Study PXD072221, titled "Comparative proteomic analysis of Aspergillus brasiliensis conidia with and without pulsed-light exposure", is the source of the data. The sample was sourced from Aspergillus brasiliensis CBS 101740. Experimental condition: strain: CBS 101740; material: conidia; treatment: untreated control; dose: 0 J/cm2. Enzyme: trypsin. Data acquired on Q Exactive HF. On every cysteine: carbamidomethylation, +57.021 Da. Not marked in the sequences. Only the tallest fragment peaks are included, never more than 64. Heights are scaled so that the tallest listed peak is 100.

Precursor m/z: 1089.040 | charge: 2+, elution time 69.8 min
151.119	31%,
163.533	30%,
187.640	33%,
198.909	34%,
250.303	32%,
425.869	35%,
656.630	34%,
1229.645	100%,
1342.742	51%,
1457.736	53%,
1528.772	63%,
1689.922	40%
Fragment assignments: 1229.645 is y11, 1342.742 is y12, 1457.736 is y13, 1528.772 is y14
Hits:
* APTESYADIGGLETQIQEVR, probability 60%